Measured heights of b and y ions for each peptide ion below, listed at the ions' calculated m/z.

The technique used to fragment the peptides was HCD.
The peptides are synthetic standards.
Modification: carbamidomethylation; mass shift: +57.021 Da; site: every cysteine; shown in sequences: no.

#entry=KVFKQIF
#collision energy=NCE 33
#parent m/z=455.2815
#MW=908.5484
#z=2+
m/z | Intensität | Zuordnung
166.086 | 100.0 | y1
228.171 | 13.3 | b2
252.171 | 3.3 | b4(2+)
279.170 | 23.3 | y2
316.200 | 10.0 | b5(2+)
372.742 | 10.0 | b6(2+)
375.239 | 40.0 | b3
407.229 | 16.7 | y3
535.324 | 30.0 | y4
631.393 | 36.7 | b5
682.392 | 36.7 | y5
744.477 | 13.3 | b6
781.461 | 13.3 | y6

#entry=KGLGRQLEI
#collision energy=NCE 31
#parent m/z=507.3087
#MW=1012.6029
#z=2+
m/z | Intensität | Zuordnung
132.102 | 9.0 | y1
186.124 | 4.0 | b2
299.208 | 3.0 | b3
320.698 | 1.0 | b6(2+)
377.240 | 8.0 | b7(2+)
441.761 | 29.0 | b8(2+)
512.330 | 2.0 | b5
640.389 | 3.0 | b6
658.388 | 2.0 | y5
715.410 | 20.0 | y6
753.473 | 6.0 | b7
828.494 | 20.0 | y7
882.516 | 9.0 | b8
885.515 | 100.0 | y8

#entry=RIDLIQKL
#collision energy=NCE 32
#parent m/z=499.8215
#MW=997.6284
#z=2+
m/z | Intensität | Zuordnung
132.102 | 4.0 | y1
260.197 | 33.0 | y2
270.192 | 2.0 | b2
306.197 | 2.0 | b5(2+)
385.219 | 27.0 | b3
388.255 | 3.0 | y3
498.303 | 62.0 | b4
501.340 | 2.0 | y4
611.388 | 96.0 | b5
614.424 | 2.0 | y5
739.446 | 100.0 | b6
867.541 | 7.0 | b7

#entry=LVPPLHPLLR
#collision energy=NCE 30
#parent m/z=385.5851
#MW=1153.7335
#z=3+
m/z | Intensität | Zuordnung
175.119 | 16.0 | y1
213.160 | 17.0 | b2
249.674 | 32.0 | y4(2+)
288.203 | 9.0 | y2
318.203 | 46.0 | y5(2+)
374.745 | 7.0 | y6(2+)
401.287 | 11.0 | y3
423.271 | 67.0 | y7(2+)
471.798 | 92.0 | y8(2+)
498.340 | 100.0 | y4
635.399 | 36.0 | y5
748.483 | 19.0 | y6
845.536 | 41.0 | y7

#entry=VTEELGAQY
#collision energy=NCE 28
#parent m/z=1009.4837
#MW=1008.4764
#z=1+
m/z | Intensität | Zuordnung
182.081 | 1.0 | y1
201.123 | 17.0 | b2
310.140 | 41.0 | y2
330.166 | 17.0 | b3
381.177 | 9.0 | y3
438.198 | 12.0 | y4
459.209 | 100.0 | b4
551.282 | 37.0 | y5
572.293 | 40.0 | b5
629.314 | 29.0 | b6
680.325 | 7.0 | y6
700.351 | 50.0 | b7
809.368 | 3.0 | y7
828.410 | 21.0 | b8

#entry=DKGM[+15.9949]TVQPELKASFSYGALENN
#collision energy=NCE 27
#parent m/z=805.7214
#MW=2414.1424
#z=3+
m/z | Intensität | Zuordnung
133.061 | 43.8 | y1
244.129 | 6.2 | b2
247.104 | 54.7 | y2
376.146 | 15.6 | y3
388.684 | 10.9 | b7(2+)
448.186 | 7.8 | b4
489.230 | 20.3 | y4
648.302 | 40.6 | b6
657.840 | 7.8 | b12(2+)
701.356 | 12.5 | b13(2+)
774.890 | 15.6 | b14(2+)
776.361 | 89.1 | b7
818.406 | 20.3 | b15(2+)
899.938 | 10.9 | b16(2+)
928.448 | 34.4 | b17(2+)
963.967 | 100.0 | b18(2+)
1020.509 | 42.2 | b19(2+)
1085.030 | 51.6 | b20(2+)
1115.540 | 18.8 | b10
1142.052 | 12.5 | b21(2+)

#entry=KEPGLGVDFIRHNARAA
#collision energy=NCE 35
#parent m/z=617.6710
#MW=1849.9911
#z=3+
m/z | Intensität | Zuordnung
258.145 | 6.0 | b2
388.230 | 1.0 | y4
502.273 | 2.0 | y5
528.297 | 22.0 | y9(2+)
528.790 | 11.0 | b10(2+)
585.810 | 4.0 | y10(2+)
635.344 | 3.0 | y11(2+)
639.332 | 6.0 | y6
663.855 | 21.0 | y12(2+)
720.397 | 10.0 | y13(2+)
748.908 | 31.0 | y14(2+)
797.434 | 100.0 | y15(2+)
861.955 | 8.0 | y16(2+)

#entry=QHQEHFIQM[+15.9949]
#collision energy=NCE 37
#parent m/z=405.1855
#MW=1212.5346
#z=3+
m/z | Intensität | Zuordnung
166.053 | 100.0 | y1
266.125 | 26.9 | b2
330.646 | 34.6 | b5(2+)
394.183 | 15.4 | b3
404.180 | 26.9 | b6(2+)
523.226 | 15.4 | b4
660.285 | 34.6 | b5
807.353 | 11.5 | b6

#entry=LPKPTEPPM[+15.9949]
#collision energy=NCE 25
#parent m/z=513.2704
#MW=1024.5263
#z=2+
m/z | Intensität | Zuordnung
166.053 | 4.0 | y1
211.144 | 8.0 | b2
263.106 | 29.0 | y2
339.239 | 18.0 | b3
360.159 | 100.0 | y3
382.221 | 13.0 | b7(2+)
430.747 | 18.0 | b8(2+)
436.292 | 1.0 | b4
456.728 | 80.0 | y8(2+)
489.201 | 2.0 | y4
537.340 | 3.0 | b5
666.382 | 71.0 | b6
687.302 | 25.0 | y6
763.435 | 18.0 | b7
815.397 | 16.0 | y7
912.450 | 17.0 | y8

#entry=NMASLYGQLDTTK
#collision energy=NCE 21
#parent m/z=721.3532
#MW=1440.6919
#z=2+
m/z | Intensität | Zuordnung
147.113 | 4.0 | y1
246.091 | 74.0 | b2
248.160 | 6.0 | y2
317.128 | 53.0 | b3
349.208 | 9.0 | y3
404.160 | 22.0 | b4
464.235 | 15.0 | y4
517.244 | 15.0 | b5
519.777 | 2.0 | y9(2+)
577.319 | 9.0 | y5
598.812 | 9.0 | y11(2+)
664.332 | 7.0 | y12(2+)
680.307 | 19.0 | b6
705.378 | 10.0 | y6
737.329 | 1.0 | b7
762.399 | 87.0 | y7
865.387 | 3.0 | b8
925.463 | 100.0 | y8
978.471 | 5.0 | b9
1038.547 | 35.0 | y9
1093.498 | 4.0 | b10
1125.579 | 89.0 | y10
1194.546 | 2.0 | b11
1196.616 | 77.0 | y11
1295.594 | 2.0 | b12

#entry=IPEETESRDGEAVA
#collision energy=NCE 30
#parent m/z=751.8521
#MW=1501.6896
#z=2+
m/z | Intensität | Zuordnung
189.123 | 11.0 | y2
211.144 | 13.0 | b2
260.160 | 3.0 | y3
340.187 | 5.0 | b3
469.229 | 8.0 | b4
622.276 | 17.0 | b11(2+)
657.794 | 51.0 | b12(2+)
695.310 | 100.0 | y13(2+)
707.328 | 29.0 | b13(2+)
717.353 | 5.0 | y7
804.385 | 15.0 | y8
933.427 | 11.0 | y9
1034.475 | 22.0 | y10
1163.517 | 23.0 | y11
1243.544 | 4.0 | b11
1292.560 | 30.0 | y12
1314.581 | 13.0 | b12
1389.613 | 15.0 | y13

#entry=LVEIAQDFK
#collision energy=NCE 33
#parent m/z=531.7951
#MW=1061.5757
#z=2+
m/z | Intensität | Zuordnung
147.113 | 37.0 | y1
213.160 | 51.0 | b2
294.181 | 27.0 | y2
342.202 | 13.0 | b3
409.208 | 20.0 | y3
537.267 | 15.0 | y4
608.304 | 47.0 | y5
721.388 | 33.0 | y6
850.430 | 100.0 | y7
949.499 | 17.0 | y8